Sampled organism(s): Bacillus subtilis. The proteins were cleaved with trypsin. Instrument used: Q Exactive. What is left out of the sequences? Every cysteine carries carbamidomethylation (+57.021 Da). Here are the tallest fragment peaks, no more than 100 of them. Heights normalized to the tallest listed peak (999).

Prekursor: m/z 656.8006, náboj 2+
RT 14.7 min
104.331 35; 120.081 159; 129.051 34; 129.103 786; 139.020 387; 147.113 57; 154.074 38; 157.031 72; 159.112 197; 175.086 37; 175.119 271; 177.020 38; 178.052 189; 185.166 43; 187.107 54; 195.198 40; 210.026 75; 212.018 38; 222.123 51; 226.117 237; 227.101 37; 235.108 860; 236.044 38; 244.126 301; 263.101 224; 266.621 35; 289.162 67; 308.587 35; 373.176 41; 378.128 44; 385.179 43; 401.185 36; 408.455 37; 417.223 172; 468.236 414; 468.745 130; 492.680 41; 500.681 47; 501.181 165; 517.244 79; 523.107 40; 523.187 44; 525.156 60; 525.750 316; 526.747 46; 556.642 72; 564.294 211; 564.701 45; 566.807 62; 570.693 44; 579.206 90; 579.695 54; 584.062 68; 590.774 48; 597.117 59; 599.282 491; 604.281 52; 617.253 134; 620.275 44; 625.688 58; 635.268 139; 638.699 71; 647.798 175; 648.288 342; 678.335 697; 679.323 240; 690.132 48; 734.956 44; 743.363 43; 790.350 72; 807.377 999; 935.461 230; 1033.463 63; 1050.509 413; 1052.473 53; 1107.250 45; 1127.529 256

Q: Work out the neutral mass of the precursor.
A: The calculation (m/z − 1.00728) × 2 returns 1311.587 Da.

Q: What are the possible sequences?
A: DFDKENFQNR (prob. 0.99)

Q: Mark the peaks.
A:
y1	175.119
y2	289.162
y3	417.223
y4	564.294
y5	678.335
y6	807.377
y7	935.461
y7^2	468.236
y8	1050.509
y8^2	525.750
y9^2	599.282
b2	263.101
b3	378.128
b5	635.268
y6-17	790.350
y8-17	1033.463
y8-17^2	517.244
y9-17^2	590.774
b5-18	617.253
a2	235.108
precursor-18^2	647.798
precursor-17^2	648.288
Imm-F	120.081

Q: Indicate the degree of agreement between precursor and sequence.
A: Computed m/z 656.7995, giving +1.7 ppm error.

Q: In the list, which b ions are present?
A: b2, b3 and b5.

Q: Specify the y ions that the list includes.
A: y1, y2, y3, y4, y5, y6, y7, y8 and y9.